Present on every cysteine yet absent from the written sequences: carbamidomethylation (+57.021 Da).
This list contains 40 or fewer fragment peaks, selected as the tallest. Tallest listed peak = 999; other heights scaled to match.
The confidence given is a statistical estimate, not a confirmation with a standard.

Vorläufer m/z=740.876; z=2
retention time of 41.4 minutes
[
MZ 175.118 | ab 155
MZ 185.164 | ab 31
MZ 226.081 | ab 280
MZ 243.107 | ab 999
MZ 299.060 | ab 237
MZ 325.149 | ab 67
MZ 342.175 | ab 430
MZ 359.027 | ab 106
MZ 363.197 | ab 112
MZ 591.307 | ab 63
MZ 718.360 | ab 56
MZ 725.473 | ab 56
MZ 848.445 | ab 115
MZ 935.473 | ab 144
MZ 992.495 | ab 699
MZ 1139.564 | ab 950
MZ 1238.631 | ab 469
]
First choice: NQVFGSGTVLDTSR
How sure: confident, 99%
Formula: C62H101N19O23
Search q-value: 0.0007
Neutral mass: 1479.737 Da
Ions assigned:
243.11,b2
1139.56,y11
992.50,y10
1238.63,y12
342.18,b3
226.08,b2-NH3
175.12,y1
935.47,y9
848.45,y8
363.20,y3
325.15,b3-NH3
591.31,y5

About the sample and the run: Sample details: organism: Homo sapiens; material: dental calculus (ancient). Proteins were proteolysed with trypsin. Acquisition was done on Q Exactive HF.